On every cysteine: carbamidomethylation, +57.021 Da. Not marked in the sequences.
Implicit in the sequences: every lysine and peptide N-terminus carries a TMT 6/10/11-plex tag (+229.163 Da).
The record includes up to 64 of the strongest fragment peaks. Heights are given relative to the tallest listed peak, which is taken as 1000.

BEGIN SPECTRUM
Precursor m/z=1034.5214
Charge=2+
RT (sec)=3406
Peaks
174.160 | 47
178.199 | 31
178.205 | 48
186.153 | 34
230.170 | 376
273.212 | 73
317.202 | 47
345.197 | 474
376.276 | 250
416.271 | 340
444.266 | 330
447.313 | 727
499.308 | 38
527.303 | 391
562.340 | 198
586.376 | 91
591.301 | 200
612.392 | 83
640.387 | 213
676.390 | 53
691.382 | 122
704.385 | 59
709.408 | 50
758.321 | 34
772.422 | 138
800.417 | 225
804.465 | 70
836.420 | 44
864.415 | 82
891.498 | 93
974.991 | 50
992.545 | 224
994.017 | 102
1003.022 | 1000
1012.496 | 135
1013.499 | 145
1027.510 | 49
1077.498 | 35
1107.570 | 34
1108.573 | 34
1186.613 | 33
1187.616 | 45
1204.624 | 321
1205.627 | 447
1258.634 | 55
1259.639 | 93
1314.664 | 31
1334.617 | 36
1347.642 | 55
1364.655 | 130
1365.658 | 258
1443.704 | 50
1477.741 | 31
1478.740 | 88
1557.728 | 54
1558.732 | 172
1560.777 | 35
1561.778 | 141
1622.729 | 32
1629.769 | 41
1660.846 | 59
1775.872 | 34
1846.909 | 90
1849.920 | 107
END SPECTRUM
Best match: DVM(+15.99)ICPDTSLEDAK 99%
Monoisotopic mass: 2067.0270 Da
Matched intensity: 65%
Backbone bonds with an ion: 13 of 13
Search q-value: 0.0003
Protein: Parkinson disease protein 7 homolog (Park7, Q99LX0)
Species: Mus musculus
Ions assigned: 376.28 y1+; 447.31 y2+; 562.34 y3+; 691.38 y4+; 804.47 y5+; 891.50 y6+; 992.55 y7+; 1107.57 y8+; 1204.62 y9+; 1364.66 y10+; 1477.74 y11+; 345.20 b1+; 444.27 b2+; 591.30 b3+; 704.39 b4+; 864.42 b5+; 1186.61 y9-H2O+; 1347.64 y10-NH3+; 1560.78 y12-CH4SO+; 527.30 b3-CH4SO+; 640.39 b4-CH4SO+; 800.42 b5-CH4SO+; 1012.50 b7-CH4SO+; 1557.73 b12-CH4SO+; 317.20 a1+; 416.27 a2+; 676.39 a4+; 836.42 a5+; 230.17 cleaved tag; 1013.50 b7-CH4SO+ isotope; 1108.57 y8+ isotope; 1187.62 y9-H2O+ isotope; 1205.63 y9+ isotope

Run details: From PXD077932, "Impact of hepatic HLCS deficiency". Biological source: Mus musculus. Digestion enzyme: trypsin. The measurements used Orbitrap Fusion Lumos as the mass spectrometer and HCD for fragmentation.